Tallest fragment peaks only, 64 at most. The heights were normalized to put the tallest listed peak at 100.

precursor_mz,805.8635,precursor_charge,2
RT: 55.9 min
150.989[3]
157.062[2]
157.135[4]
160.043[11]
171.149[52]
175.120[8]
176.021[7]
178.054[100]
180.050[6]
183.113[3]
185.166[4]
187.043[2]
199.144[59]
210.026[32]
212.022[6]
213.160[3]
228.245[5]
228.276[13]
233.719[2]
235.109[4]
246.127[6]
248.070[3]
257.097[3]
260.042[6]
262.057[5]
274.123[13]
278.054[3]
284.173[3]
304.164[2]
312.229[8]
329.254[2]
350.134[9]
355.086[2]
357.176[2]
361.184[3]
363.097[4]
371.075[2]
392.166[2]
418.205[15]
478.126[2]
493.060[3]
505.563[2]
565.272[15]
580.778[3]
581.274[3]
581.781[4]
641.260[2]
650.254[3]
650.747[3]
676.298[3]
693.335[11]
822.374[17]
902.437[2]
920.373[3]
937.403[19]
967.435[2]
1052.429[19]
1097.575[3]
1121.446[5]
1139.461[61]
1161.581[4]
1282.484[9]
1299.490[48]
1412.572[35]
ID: VVLC[Carbamidomethyl]SDDEQFGGER
Assignment confidence: almost certain, 99%
Modified residues: carbamidomethylation on C4
Formula: C66H103N19O26S
Monoisotopic mass: 1609.7042 Da
Intensity explained: 60%
Backbone bonds with an ion: 12 of 13
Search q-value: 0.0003
Residues whose order the peaks leave open: none
Peak annotations: {"y1": 175.12, "y2": 304.16, "y3": 361.18, "y4": 418.21, "y5": 565.27, "y6": 693.34, "y7": 822.37, "y8": 937.40, "y9": 1052.43, "y10": 1139.46, "y11": 1299.49, "y11²⁺": 650.25, "y12": 1412.57, "b2": 199.14, "b3": 312.23, "y6-NH3": 676.30, "y8-NH3": 920.37, "y10-H2O": 1121.45, "a2": 171.15, "internal VL-CO": 185.17, "internal VL": 213.16, "internal LC[Carbamidomethyl]-CO": 246.13, "internal C[Carbamidomethyl]S": 248.07, "internal LC[Carbamidomethyl]": 274.12, "internal C[Carbamidomethyl]SD": 363.10, "internal C[Carbamidomethyl]SDD": 478.13}

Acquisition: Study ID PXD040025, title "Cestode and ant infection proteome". The biological source of the sample is Temnothorax nylanderi. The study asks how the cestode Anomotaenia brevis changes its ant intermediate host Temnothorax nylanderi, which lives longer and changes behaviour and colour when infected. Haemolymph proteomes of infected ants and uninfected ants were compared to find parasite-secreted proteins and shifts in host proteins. Digest: trypsin. Instrument: Q Exactive HF, HCD.